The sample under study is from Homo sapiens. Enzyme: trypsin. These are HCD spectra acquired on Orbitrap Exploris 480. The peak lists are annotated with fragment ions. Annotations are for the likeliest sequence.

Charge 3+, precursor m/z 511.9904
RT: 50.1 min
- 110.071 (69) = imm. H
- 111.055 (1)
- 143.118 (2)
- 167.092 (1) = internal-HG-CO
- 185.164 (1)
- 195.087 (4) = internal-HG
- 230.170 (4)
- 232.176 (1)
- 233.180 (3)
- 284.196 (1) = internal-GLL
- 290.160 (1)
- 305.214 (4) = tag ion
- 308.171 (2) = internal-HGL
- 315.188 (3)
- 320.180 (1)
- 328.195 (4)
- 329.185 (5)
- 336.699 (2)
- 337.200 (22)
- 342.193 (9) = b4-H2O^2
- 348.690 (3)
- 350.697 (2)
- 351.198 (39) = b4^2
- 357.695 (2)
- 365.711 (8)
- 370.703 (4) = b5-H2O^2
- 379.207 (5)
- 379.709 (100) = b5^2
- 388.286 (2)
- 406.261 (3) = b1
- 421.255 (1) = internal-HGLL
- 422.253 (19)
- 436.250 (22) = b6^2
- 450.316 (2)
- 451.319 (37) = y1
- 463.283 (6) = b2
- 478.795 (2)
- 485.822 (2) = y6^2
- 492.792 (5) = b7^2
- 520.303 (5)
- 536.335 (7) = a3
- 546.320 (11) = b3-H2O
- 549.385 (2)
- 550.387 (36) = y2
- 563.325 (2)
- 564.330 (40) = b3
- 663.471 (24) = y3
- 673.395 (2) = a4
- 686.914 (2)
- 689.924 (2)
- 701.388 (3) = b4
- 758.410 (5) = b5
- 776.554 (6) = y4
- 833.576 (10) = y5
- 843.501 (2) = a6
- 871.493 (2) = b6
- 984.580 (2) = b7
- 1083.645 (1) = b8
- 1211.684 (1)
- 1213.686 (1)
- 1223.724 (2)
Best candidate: [TMTpro]-TGTHGLLVK[TMTpro] (firm)
PTMs: a TMTpro tag on the N-terminus and a TMTpro tag on K9
Theoretical neutral mass: 1532.9536 Da
Intensity explained: 80%
Cleavages seen: 8 of 8
Precursor neutral mass: 1532.949 Da